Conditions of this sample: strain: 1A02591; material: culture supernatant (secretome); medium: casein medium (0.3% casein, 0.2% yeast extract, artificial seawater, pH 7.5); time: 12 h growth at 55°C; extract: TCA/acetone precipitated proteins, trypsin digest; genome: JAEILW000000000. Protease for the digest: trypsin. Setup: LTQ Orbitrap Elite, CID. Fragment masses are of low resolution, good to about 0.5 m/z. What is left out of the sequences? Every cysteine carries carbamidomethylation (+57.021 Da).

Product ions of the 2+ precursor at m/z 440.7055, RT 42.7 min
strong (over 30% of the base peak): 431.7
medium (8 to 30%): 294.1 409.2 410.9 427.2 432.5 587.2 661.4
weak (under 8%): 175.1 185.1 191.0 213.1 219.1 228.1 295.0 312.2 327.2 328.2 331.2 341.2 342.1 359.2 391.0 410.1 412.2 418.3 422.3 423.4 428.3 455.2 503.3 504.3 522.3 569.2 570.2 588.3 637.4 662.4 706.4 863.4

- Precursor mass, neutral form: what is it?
  879.396 Da, i.e. (m/z − 1.00728) × 2.

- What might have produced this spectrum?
  - QDDIDFK, probability 99%

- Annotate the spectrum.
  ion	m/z
y2	294.1
a3	331.2
b3-H2O	341.2
b3	359.2
y3	409.2
y3 isotope	410.1
prec-H2O++	431.7
b4-NH3	455.2
b5-H2O	569.2
b5	587.2
b5 isotope	588.3
y5	637.4
a6	706.4

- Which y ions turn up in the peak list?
  y2, y3 and y5.

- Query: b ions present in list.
  b3 and b5.